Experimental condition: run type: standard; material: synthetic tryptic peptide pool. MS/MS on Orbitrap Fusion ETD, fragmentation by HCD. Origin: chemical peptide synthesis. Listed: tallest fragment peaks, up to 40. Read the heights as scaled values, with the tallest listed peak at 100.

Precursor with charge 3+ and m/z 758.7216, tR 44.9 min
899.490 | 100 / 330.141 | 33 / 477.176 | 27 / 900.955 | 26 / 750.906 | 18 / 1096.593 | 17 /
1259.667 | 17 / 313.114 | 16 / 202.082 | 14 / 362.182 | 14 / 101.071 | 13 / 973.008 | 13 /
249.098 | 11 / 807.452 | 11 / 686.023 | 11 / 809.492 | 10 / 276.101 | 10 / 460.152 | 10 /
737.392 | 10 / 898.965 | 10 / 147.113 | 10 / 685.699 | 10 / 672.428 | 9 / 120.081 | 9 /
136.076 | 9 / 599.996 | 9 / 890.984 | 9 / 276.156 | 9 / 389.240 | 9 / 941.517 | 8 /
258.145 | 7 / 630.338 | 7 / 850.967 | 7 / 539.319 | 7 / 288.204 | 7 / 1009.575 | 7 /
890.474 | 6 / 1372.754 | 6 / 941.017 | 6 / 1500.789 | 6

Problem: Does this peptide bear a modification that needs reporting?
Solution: Yes. Modification(s): oxidation on M4.

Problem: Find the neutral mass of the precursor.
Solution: The m/z less the proton mass (1.00728), all multiplied by 3, is 2273.143 Da.

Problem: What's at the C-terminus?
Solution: The residue is lysine (K).

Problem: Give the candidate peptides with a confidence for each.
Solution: SNQM(ox)PSLGALYSAEHGLLLEK
Confidence: 99%
Not ruled out: nothing close

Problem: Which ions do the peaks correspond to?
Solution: 899.490 y17++ | 330.141 b3+ | 477.176 b4+ | 750.906 y14++ | 1096.593 y10+ | 1259.667 y11+ | 313.114 b3-NH3+ | 202.082 b2+ | 101.071 Q immonium | 973.008 y18++ | 807.452 y15++ | 809.492 y7+ | 276.101 int QM(ox) | 460.152 b4-NH3+ | 737.392 prec-CH4SO+++ | 147.113 y1+ | 672.428 y6+ | 136.076 Y immonium | 890.984 y17-NH3++ | 276.156 y2+ | 389.240 y3+ | 941.517 y18-CH4SO++ iso1 | 258.145 y2-H2O+ | 630.338 y11++ | 850.967 y16++ | 539.319 int PSLGAL | 1009.575 y9+ | 890.474 y17-H2O++ | 1372.754 y12+ | 941.017 y18-CH4SO++ | 1500.789 y14+

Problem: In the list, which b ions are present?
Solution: b2, b3 and b4.

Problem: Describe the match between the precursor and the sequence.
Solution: The m/z should be 758.7193 in theory, so the error is +3.0 ppm.